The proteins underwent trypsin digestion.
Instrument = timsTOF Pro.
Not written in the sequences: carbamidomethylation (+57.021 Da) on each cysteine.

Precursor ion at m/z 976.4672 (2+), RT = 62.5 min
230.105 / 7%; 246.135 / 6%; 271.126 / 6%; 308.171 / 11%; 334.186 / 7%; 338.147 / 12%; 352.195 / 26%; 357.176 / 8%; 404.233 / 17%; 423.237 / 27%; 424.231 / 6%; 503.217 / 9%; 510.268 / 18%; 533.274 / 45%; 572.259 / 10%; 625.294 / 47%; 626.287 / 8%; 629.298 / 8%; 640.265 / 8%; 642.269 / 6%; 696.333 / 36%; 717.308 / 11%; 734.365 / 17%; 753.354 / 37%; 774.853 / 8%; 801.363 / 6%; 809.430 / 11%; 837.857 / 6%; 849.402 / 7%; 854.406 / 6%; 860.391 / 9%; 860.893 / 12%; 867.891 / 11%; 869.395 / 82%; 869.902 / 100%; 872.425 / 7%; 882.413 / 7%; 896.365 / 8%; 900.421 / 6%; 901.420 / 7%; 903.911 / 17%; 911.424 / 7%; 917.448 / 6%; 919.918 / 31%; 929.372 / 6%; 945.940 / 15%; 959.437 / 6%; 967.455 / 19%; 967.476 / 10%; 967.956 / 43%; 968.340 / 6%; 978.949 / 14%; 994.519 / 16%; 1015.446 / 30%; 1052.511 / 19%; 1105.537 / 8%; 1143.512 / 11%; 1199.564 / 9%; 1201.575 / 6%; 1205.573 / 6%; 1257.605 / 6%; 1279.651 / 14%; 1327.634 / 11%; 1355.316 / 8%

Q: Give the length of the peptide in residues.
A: It contains 16 residues.

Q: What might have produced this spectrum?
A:
- ITHASDQFDQLYEWAK: 0.99

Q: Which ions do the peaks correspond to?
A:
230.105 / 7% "n/a"; 246.135 / 6% "n/a"; 271.126 / 6% "n/a"; 308.171 / 11% "n/a"; 334.186 / 7% "b3-H2O"; 338.147 / 12% "n/a"; 352.195 / 26% "b3"; 357.176 / 8% "int. DQL"; 404.233 / 17% "y3"; 423.237 / 27% "b4"; 424.231 / 6% "n/a"; 503.217 / 9% "n/a"; 510.268 / 18% "b5"; 533.274 / 45% "y4"; 572.259 / 10% "b10²⁺"; 625.294 / 47% "b6"; 626.287 / 8% "n/a"; 629.298 / 8% "n/a"; 640.265 / 8% "n/a"; 642.269 / 6% "n/a"; 696.333 / 36% "y5"; 717.308 / 11% "n/a"; 734.365 / 17% "n/a"; 753.354 / 37% "b7"; 774.853 / 8% "b13²⁺"; 801.363 / 6% "n/a"; 809.430 / 11% "y6"; 837.857 / 6% "n/a"; 849.402 / 7% "n/a"; 854.406 / 6% "n/a"; 860.391 / 9% "y14-H2O²⁺"; 860.893 / 12% "y14-NH3²⁺"; 867.891 / 11% "b14²⁺"; 869.395 / 82% "y14²⁺"; 869.902 / 100% "y14²⁺ isotope"; 872.425 / 7% "a8"; 882.413 / 7% "b8-H2O"; 896.365 / 8% "n/a"; 900.421 / 6% "b8"; 901.420 / 7% "n/a"; 903.911 / 17% "n/a"; 911.424 / 7% "y15-NH3²⁺"; 917.448 / 6% "n/a"; 919.918 / 31% "y15²⁺"; 929.372 / 6% "n/a"; 945.940 / 15% "n/a"; 959.437 / 6% "n/a"; 967.455 / 19% "parent-H2O²⁺"; 967.476 / 10% "n/a"; 967.956 / 43% "parent-NH3²⁺"; 968.340 / 6% "n/a"; 978.949 / 14% "n/a"; 994.519 / 16% "n/a"; 1015.446 / 30% "b9"; 1052.511 / 19% "y8"; 1105.537 / 8% "n/a"; 1143.512 / 11% "b10"; 1199.564 / 9% "y9"; 1201.575 / 6% "n/a"; 1205.573 / 6% "n/a"; 1257.605 / 6% "n/a"; 1279.651 / 14% "n/a"; 1327.634 / 11% "y10"; 1355.316 / 8% "n/a"

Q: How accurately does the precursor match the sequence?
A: Calc. m/z 976.4629, error +4.4 ppm.

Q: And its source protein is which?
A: glutamine--tRNA ligase (XAT740_LOCUS16948, A0A814M9M8, Adineta ricciae), residues 340 to 355; the same sequence is also encoded elsewhere (other genes: 9).

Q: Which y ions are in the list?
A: y3, y4, y5, y6, y8, y9, y10, y14 and y15.